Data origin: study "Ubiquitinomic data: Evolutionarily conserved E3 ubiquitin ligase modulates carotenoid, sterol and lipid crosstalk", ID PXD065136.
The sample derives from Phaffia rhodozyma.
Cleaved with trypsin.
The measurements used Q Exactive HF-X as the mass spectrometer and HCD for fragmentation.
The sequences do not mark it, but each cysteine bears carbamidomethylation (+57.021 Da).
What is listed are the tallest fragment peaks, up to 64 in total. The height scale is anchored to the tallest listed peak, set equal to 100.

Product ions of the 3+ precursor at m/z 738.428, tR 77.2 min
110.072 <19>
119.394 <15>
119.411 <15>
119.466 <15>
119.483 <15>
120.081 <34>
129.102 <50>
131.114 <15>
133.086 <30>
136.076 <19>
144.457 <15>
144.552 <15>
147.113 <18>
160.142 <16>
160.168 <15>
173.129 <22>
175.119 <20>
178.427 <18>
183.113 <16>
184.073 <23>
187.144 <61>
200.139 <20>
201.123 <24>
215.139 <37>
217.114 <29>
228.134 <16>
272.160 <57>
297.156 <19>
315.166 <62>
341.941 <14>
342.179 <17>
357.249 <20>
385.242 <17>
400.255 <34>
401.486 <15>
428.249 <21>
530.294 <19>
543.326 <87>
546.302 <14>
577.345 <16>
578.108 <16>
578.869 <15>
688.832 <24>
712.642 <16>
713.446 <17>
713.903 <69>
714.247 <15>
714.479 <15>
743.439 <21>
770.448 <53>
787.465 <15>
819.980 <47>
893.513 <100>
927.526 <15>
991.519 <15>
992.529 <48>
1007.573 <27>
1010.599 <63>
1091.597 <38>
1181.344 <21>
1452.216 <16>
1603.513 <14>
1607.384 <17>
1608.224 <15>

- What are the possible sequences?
  LSNIFVIGSGSKPAVSLPK[GG]GK (confidence 98%)

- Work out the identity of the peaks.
  147.113  y1
543.326  y4
743.439  y6
1010.599  y9
713.903  y14^2+
770.448  y15^2+
819.980  y16^2+
893.513  y17^2+
201.123  b2
315.166  b3
428.249  b4
787.465  b7
129.102  y1-H2O
183.113  b2-H2O
297.156  b3-H2O
173.129  a2
400.255  a4
120.081  immonium F

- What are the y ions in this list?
  y1, y4, y6, y9, y14, y15, y16 and y17.

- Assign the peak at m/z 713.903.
  The ion y14^2+ accounts for m/z 713.903: the last 14 residues (GSGSKPAVSLPKGK), charge 2+.

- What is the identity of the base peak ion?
  The identity of the m/z 893.513 peak is y17^2+: the last 17 residues (FVIGSGSKPAVSLPKGK), charge 2+.